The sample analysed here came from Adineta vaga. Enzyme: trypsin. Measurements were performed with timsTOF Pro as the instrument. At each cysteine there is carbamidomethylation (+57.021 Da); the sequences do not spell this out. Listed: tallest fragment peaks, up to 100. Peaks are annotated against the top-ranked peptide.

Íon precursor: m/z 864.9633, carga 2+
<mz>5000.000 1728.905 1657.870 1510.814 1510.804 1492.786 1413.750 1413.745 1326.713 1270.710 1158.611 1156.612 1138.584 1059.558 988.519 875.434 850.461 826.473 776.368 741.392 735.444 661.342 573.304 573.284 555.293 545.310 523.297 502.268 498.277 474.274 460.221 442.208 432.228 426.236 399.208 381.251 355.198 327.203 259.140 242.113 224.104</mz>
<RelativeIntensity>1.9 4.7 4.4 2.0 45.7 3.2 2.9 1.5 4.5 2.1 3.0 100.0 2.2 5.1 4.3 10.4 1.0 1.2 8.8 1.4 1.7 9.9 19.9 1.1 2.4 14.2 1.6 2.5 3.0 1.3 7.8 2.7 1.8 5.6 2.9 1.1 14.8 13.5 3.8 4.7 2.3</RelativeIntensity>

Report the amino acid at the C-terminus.
Residue: arginine (R).

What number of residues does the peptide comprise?
It has 16 residues.

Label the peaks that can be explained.
399.208: y3 +HSR
498.277: y4 +V
661.342: y5 +Y
776.368: y6 +D
875.434: y7 +V
988.519: y8 +L
1059.558: y9 +A
1156.612: y10 +P
1326.713: y12 +GI
1413.750: y13 +S
1510.804: y14 +P
1657.870: y15 +F
460.221: b5
573.304: b6 +I
741.392: b8 +PA
1492.786: y14-H2O
442.208: b5-H2O
555.293: b6-H2O
545.310: a6
1728.905: precursor
224.104: PSG-H2O internal
242.113: PSG internal
355.198: PSGI internal
381.251: PALV internal

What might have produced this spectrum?
- AFPSGIPALVDYVHSR, probability 99%

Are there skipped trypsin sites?
None were missed.

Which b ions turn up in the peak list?
b5, b6 and b8.

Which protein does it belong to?
Alpha-galactosidase (EDS130_LOCUS15876, A0A814I9X3, Adineta ricciae), residues 88 to 103; it is shared, with other genes numbering 3.